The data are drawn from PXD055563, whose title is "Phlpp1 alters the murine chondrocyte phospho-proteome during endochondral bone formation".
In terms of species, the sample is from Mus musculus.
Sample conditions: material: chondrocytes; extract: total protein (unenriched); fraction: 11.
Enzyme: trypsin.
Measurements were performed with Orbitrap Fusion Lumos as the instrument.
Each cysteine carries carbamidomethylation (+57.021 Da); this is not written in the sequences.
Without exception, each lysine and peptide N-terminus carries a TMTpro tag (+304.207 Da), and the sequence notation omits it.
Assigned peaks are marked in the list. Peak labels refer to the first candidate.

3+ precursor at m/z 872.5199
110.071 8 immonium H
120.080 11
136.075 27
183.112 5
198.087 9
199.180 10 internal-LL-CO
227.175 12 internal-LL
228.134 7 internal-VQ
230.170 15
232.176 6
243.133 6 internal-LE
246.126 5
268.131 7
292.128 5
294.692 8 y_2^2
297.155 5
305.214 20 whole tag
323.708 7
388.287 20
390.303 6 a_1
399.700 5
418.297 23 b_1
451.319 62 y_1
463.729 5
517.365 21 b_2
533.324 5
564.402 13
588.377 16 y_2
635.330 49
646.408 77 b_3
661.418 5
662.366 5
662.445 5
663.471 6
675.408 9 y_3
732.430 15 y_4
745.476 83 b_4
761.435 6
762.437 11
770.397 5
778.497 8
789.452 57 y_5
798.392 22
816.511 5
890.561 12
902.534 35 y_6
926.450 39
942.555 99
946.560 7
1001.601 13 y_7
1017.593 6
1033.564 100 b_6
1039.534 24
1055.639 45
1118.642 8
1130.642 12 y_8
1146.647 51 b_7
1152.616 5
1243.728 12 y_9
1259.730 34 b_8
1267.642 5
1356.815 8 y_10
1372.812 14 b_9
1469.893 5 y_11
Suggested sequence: LVEVQCLLLLEVLGGSHK (almost certain, 99%)
Chemical formula: C106[13C]14H205N25[15N]4O32S; Precursor error: +0.1 ppm; Intensity explained: 58%; Bonds covered: 16 of 17; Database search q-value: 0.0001; Protein's organism: Mus musculus; Precursor neutral mass: 2614.538 Da; Order taken from the database: Q5-C6